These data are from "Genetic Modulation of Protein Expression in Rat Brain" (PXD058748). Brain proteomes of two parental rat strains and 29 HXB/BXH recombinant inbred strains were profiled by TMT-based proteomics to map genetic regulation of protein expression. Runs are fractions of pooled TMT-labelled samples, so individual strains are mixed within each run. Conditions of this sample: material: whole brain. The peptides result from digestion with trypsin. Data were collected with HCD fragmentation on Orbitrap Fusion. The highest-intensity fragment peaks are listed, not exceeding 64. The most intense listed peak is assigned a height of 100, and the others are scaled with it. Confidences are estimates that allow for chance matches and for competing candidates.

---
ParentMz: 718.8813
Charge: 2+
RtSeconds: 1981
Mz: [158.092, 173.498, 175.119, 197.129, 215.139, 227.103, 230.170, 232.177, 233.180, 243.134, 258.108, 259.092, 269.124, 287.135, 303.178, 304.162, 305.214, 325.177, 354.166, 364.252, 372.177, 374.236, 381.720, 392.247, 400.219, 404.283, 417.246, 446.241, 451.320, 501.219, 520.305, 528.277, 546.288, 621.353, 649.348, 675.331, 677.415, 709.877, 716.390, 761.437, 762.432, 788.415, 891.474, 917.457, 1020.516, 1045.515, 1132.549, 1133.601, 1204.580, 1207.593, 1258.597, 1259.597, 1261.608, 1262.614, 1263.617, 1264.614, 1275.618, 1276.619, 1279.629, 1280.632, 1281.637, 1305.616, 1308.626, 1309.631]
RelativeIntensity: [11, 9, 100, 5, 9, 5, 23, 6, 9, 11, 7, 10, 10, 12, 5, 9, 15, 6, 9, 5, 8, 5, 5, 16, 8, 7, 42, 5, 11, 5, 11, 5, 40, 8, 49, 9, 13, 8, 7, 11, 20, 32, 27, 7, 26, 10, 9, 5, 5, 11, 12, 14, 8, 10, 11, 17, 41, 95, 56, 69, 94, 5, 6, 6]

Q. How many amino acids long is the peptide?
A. 9 amino acid residues.

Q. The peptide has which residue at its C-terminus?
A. Arginine, R.

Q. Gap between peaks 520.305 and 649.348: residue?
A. The residue mass of glutamate (E) is 129.043, which matches the gap of 129.043.

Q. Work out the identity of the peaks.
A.
175.119 y1
304.162 y2
417.246 y3
546.288 y4
675.331 y5
788.415 y6
917.457 y7
1045.515 y8
392.247 b1
520.305 b2
649.348 b3
762.432 b4
891.474 b5
1020.516 b6
1133.601 b7
158.092 y1-NH3
287.135 y2-NH3
400.219 y3-NH3
528.277 y4-H2O
364.252 a1
621.353 a3
709.877 prec-H2O++
215.139 int(EI-CO)
243.134 int(EI)
258.108 int(QE)
259.092 int(EE)
354.166 int(EIE-H2O)
372.177 int(EIE)
501.219 int(EIEE)
305.214 cleaved tag

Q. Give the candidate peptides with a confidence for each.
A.
#1 (tmtpro)-SQEIEELER	99%